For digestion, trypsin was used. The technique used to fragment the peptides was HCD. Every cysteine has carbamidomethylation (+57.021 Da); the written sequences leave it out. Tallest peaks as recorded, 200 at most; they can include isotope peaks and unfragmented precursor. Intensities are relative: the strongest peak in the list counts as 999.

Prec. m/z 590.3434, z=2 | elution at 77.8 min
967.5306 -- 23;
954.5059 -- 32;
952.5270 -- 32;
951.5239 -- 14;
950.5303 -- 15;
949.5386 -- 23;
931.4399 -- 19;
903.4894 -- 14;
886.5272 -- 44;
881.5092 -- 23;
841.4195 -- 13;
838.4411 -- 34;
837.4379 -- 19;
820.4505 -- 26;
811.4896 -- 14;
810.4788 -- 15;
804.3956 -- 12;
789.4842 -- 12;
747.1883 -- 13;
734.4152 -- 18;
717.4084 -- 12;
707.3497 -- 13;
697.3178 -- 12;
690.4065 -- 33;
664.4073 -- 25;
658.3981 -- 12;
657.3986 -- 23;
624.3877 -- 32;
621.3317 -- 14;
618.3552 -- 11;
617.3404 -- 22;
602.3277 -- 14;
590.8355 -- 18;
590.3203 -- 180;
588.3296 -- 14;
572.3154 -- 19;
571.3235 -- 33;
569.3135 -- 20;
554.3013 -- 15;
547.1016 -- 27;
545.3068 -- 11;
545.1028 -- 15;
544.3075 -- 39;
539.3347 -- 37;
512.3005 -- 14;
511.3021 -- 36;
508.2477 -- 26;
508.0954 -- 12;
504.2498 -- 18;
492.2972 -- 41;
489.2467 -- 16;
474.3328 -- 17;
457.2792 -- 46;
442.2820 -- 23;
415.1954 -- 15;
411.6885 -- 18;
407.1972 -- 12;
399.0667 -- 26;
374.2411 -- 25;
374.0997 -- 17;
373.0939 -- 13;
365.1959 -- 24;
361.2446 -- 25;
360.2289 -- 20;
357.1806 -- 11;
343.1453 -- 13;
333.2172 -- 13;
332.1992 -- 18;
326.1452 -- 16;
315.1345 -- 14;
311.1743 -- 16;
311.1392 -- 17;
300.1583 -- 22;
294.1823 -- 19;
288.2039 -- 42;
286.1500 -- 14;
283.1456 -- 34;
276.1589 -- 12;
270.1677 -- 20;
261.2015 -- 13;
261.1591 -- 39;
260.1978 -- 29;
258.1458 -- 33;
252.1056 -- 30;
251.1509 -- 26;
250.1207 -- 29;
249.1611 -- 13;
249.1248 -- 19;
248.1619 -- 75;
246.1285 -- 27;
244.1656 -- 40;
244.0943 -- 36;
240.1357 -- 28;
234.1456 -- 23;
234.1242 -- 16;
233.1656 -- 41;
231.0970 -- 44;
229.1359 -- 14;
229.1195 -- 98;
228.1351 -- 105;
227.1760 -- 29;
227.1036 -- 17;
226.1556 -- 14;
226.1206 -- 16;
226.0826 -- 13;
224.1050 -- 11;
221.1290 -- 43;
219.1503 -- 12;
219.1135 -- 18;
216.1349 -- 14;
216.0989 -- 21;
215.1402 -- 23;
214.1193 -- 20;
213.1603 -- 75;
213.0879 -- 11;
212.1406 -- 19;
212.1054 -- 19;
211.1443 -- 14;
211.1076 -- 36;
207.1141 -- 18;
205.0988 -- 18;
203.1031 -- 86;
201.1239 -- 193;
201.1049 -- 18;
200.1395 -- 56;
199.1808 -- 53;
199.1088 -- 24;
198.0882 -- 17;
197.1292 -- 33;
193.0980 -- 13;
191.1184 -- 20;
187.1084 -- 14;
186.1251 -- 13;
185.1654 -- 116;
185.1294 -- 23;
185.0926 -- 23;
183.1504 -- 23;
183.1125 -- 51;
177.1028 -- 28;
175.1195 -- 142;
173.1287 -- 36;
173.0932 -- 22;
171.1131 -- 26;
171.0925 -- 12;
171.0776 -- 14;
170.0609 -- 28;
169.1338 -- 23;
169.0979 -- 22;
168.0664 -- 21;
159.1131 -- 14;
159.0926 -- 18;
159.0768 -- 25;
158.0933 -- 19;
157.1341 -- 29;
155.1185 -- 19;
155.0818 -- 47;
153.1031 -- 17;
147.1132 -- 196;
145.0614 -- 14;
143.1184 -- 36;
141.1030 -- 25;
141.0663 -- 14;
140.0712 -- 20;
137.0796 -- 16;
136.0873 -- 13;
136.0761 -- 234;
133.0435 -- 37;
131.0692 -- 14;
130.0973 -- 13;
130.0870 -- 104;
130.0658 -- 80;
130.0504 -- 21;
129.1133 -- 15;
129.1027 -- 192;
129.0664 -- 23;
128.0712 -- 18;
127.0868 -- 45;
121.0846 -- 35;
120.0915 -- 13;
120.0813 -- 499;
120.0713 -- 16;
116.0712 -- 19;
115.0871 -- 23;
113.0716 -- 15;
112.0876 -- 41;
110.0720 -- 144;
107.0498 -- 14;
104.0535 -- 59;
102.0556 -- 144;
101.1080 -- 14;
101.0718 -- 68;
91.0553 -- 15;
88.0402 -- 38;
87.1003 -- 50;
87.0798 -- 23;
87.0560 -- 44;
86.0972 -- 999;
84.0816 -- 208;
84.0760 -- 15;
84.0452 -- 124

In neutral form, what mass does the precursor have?
Using (m/z − 1.00728) × 2, the mass is 1178.672 Da.

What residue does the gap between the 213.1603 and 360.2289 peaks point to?
The gap is 147.0686, which matches phenylalanine (F), residue mass 147.0684.

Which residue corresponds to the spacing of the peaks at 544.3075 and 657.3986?
The separation is 113.0911, consistent with leucine or isoleucine (L/I) at residue mass 113.0841.

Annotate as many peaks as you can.
y1 (147.1132), y2 (261.1591), y4 (457.2792), y5 (544.3075), y6 (657.3986), y8 (967.5306), b2 (213.1603), b3 (360.2289), b7 (820.4505), y1-H2O (129.1027), y1-NH3 (130.0870), b5-H2O (618.3552), a2 (185.1654), int PVN (311.1743), immonium K-NH3 (84.0816), immonium L/I (86.0972), immonium N (87.0560), immonium K (101.1080), immonium F (120.0813), immonium Y (136.0761), immonium L/I isotope (87.1003), immonium F isotope (121.0846), immonium Y isotope (137.0796), y5 isotope (545.3068), y6 isotope (658.3981)

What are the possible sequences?
VLFYISPVNK (0.99)

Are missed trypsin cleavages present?
None.

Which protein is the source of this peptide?
Late secretory pathway protein AVL9 homolog (AVL9, Q8NBF6), residues 204 to 213.

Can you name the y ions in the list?
y1, y2, y4, y5, y6 and y8.